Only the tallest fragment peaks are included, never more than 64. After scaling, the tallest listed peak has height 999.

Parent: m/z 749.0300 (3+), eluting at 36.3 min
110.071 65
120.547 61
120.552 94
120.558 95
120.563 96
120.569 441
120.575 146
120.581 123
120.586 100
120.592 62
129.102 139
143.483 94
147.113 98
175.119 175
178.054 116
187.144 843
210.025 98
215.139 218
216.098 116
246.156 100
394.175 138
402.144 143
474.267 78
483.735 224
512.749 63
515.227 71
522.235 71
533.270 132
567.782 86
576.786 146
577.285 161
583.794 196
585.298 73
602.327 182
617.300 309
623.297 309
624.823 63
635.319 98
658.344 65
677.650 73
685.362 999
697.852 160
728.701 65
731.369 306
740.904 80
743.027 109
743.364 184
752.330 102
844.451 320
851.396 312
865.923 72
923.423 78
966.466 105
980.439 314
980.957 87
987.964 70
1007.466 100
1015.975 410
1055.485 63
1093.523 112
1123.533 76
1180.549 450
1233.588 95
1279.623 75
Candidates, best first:
#1 TIANDKGEHVSIESEIQSC[Carbamidomethyl]K	99%
Modified residues: carbamidomethylation on C19 | Error: -0.5 ppm | Intensity explained: 47% | Bonds covered: 11 of 19 | Protein match: Mitotic chromosome and X-chromosome-associated protein mix-1 (mix-1, Q09591) | Species: Caenorhabditis elegans | Precursor neutral mass: 2244.068 Da | Cleavage: one end was not made by the enzyme
Identified fragments: {"110.071": "immonium H", "129.102": "y1-H2O+", "147.113": "y1+", "187.144": "a2+", "215.139": "b2+", "216.098": "QS internal", "394.175": "y3+", "483.735": "b9++", "522.235": "y4+", "533.270": "b10++", "567.782": "b11-H2O++", "576.786": "b11++", "577.285": "b11++ isotope", "635.319": "y5+", "677.650": "y18+++", "697.852": "b13++", "743.027": "prec-H2O+++", "743.364": "prec-NH3+++", "851.396": "y7+", "865.923": "y15++", "966.466": "b9+", "980.439": "y8+", "1007.466": "y18-NH3++", "1015.975": "y18++", "1093.523": "y9+", "1180.549": "y10+", "1279.623": "y11+"}

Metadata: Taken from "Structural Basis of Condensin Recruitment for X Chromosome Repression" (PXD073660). Species sampled: Caenorhabditis elegans. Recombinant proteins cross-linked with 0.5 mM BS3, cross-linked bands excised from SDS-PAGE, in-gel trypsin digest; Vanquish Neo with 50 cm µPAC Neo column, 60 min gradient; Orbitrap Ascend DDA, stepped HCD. The sample: treatment: BS3 cross-linking; dose: 0.5 mM BS3; extract: in-gel trypsin digest of cross-linked bands. Digestion: trypsin. Mass spectrometer: Orbitrap Ascend.